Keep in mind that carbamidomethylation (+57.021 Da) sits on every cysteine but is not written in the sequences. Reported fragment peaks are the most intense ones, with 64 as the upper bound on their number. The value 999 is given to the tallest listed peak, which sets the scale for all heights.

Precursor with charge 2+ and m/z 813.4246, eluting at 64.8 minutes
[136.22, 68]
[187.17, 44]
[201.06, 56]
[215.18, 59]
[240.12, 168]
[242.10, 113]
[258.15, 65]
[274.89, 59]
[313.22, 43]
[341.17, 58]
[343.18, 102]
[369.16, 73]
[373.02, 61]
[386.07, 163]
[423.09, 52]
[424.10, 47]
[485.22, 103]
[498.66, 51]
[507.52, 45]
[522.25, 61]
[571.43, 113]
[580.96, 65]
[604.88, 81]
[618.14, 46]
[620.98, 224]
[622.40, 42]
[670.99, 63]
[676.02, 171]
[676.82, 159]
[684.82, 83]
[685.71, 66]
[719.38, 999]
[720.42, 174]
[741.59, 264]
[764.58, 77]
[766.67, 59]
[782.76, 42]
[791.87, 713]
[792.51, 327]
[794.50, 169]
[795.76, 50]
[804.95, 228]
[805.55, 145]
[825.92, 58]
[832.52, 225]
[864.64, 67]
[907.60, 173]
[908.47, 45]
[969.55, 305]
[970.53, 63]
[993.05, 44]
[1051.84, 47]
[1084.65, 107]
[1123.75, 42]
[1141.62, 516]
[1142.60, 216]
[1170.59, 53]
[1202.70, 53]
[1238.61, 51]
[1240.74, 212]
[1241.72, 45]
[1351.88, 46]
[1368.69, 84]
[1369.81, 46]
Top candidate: (carb)-TIQVGDHLPQATFR
P(correct): 85%
Next best: another sequence or form (prob. 15%)
PTMs: carbamylation on the N-terminus | Elemental formula: C71H112N22O22 | Intensity explained: 59% | Bond coverage: 10 of 13
Annotated peaks:
  423.09 y3
  622.40 y5
  719.38 y6
  832.52 y7
  969.55 y8
  1084.65 y9
  1141.62 y10
  571.43 y10++
  1240.74 y11
  620.98 y11++
  1368.69 y12
  684.82 y12++
  741.59 y13++
  258.15 b2
  386.07 b3
  485.22 b4
  794.50 b7
  907.60 b8
  1123.75 y10-H2O
  676.02 y12-H2O++
  240.12 b2-H2O
  369.16 b3-NH3
  720.42 y6 M+1
  908.47 b8 M+1
  970.53 y8 M+1
  1142.60 y10 M+1
  1241.72 y11 M+1
  1369.81 y12 M+1

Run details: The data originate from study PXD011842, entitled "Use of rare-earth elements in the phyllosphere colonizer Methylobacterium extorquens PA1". The sample was obtained from Methylorubrum extorquens PA1. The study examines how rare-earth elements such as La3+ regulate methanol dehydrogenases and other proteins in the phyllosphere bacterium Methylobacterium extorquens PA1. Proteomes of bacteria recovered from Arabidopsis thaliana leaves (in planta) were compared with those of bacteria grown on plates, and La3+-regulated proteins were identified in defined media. Sample conditions: strain: PA1; material: bacterial cells. The digest was prepared with trypsin. Measured on Orbitrap Fusion (HCD). MS2 resolution: low (0.5 m/z tolerance).